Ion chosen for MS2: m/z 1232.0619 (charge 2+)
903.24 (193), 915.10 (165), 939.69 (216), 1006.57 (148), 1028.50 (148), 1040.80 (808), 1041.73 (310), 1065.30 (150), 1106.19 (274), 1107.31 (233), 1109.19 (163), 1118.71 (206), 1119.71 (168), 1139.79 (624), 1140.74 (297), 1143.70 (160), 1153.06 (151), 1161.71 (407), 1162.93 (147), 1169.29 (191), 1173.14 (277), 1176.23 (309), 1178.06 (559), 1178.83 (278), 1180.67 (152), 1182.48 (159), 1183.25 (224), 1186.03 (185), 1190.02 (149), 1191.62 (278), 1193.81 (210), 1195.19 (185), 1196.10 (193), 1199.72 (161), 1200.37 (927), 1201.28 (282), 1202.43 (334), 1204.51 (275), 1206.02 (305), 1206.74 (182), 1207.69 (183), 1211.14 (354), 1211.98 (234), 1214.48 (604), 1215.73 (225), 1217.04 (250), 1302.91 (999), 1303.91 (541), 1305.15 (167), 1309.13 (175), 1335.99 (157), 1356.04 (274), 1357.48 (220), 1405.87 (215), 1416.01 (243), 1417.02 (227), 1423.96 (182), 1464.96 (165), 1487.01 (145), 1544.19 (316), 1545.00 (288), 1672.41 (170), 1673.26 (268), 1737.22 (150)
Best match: QAEM(ox)VTDEGAIYVTSNAGYNWK
Conf.: 90%
Mods: oxidation on M4; Mass error: +1.3 ppm; Bond coverage: 8 of 21; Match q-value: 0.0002; Residues whose order the peaks leave open: Q1-D7, S15-K22
Ion assignments: 1302.91 is y11 | 1040.80 is y9 | 1139.79 is y10 | 1303.91 is y11+i | 1161.71 is b11 | 1544.19 is y14 | 1041.73 is y9+i | 1140.74 is y10+i | 1545.00 is y14+i | 1673.26 is y15 | 1416.01 is y12 | 1417.02 is y12+i | 939.69 is y8 | 1405.87 is b13-18 | 1423.96 is b13 | 1143.70 is b11-18 | 1487.01 is y13

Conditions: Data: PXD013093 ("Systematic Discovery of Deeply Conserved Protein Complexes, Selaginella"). Organism(s): Selaginella moellendorffii. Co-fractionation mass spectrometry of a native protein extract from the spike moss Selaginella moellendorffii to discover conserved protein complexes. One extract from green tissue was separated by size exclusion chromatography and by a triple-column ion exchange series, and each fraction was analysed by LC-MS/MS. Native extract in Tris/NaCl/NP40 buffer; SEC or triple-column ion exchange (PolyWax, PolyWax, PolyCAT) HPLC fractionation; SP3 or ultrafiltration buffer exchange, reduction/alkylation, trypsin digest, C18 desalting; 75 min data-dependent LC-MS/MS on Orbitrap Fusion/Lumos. The digest was prepared with trypsin. Measurements were performed with Orbitrap Fusion Lumos as the instrument. Fragment tolerance: 0.5 m/z.